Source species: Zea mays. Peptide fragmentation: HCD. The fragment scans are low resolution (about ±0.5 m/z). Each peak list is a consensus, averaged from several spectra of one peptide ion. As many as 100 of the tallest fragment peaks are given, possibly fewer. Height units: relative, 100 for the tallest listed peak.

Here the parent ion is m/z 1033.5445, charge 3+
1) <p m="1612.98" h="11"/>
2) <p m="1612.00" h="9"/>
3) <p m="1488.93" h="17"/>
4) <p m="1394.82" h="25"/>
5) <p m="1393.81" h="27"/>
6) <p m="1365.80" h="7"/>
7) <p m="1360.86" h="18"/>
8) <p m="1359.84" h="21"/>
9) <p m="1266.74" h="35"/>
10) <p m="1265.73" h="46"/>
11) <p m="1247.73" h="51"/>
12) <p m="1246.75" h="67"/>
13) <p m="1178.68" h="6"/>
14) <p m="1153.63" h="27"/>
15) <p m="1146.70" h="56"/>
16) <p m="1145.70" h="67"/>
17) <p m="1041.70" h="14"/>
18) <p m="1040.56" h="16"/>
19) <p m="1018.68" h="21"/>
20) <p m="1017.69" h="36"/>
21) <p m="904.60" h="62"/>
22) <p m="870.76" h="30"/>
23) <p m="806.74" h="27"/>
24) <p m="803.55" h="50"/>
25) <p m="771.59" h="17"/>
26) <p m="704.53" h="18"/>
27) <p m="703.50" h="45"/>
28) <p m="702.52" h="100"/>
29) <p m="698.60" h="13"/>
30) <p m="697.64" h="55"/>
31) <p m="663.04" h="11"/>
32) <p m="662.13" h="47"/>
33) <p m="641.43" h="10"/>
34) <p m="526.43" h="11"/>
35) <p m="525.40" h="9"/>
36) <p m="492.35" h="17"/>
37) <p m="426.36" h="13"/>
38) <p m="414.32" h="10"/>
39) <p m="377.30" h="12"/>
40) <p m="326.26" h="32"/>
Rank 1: RELNDPENALIGAFAGAITGAITTPLDVMK
Confidence: fairly high
Modified residues: none | Chemical formula: C136H224N36O44S | Monoisotopic mass: 3097.6118 Da | Share of listed intensity explained: 77% | Cleavages seen: 13 of 29 | Stretches of unproven order: R1-I11, F14-A15, G16-A17, G20-A21, P25-L26, V28-K30
Ions assigned: 377.30 [y3]; 492.35 [y4]; 662.13 [b12²⁺]; 697.64 [b13²⁺]; 702.52 [y6]; 703.50 [y6 iso1]; 803.55 [y7]; 806.74 [b15²⁺]; 870.76 [b17²⁺]; 904.60 [y8]; 1017.69 [y9]; 1018.68 [y9 iso1]; 1145.70 [y11]; 1146.70 [y11 iso1]; 1178.68 [y24-H2O²⁺]; 1246.75 [y12]; 1265.73 [b11]; 1266.74 [b11 iso1]; 1359.84 [y13]; 1360.86 [y13 iso1]; 1365.80 [a13]; 1393.81 [b13]; 1394.82 [b13 iso1]; 1612.00 [b15]; 1612.98 [b15 iso1]